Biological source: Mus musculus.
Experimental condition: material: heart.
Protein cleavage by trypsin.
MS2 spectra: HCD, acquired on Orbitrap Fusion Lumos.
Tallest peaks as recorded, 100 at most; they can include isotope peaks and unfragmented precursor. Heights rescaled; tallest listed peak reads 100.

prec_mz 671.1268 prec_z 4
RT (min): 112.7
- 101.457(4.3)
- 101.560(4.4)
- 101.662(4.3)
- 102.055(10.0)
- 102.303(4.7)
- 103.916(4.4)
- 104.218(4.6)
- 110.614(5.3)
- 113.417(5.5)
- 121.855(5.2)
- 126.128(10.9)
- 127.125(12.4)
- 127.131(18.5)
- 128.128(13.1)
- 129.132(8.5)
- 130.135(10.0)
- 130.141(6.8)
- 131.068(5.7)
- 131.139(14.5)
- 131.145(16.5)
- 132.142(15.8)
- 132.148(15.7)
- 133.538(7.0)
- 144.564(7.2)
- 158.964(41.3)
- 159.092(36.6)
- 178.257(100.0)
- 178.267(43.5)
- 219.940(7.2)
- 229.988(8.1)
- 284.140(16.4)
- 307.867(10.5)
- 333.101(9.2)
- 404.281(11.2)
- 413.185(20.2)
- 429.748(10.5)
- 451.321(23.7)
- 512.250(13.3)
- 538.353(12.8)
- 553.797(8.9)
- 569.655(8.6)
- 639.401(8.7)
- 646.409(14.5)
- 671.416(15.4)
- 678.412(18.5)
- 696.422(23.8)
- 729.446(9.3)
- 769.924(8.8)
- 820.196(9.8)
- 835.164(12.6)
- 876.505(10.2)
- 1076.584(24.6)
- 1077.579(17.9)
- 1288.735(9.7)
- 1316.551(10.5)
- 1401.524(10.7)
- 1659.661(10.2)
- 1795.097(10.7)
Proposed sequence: (tmtpro)-VLETEAEWVPWEVIGTSK(tmtpro)
Chance of being right: 0.90
Formula: C112[13C]14H195N23[15N]4O36 | Monoisotopic mass: 2680.4609 Da | Precursor error: +6.4 ppm | Explained intensity: 48% | Bonds covered: 8 of 17 | Protein match: EH domain-binding protein 1-like protein 1 (Ehbp1l1, Q99MS7) | Protein positions: 558-575 | Organism: Mus musculus | Measured neutral mass: 2680.478 Da | Order taken from the database: L2-E3, T4-E5, A6-E7, W8-I14
Peak assignments: 451.321 = y1; 538.353 = y2; 639.401 = y3; 696.422 = y4; 404.281 = b1; 646.409 = b3; 876.505 = b5; 1076.584 = b7; 678.412 = y4-H2O; 729.446 = b4-H2O; 413.185 = int. PWE; 512.250 = int. EWVP; 102.055 = Imm-E; 159.092 = Imm-W; 126.128 = reporter ion; 127.125 = reporter ion; 127.131 = reporter ion; 128.128 = reporter ion; 129.132 = reporter ion; 130.135 = reporter ion; 130.141 = reporter ion; 131.139 = reporter ion; 131.145 = reporter ion; 132.142 = reporter ion; 132.148 = reporter ion; 1077.579 = b7+i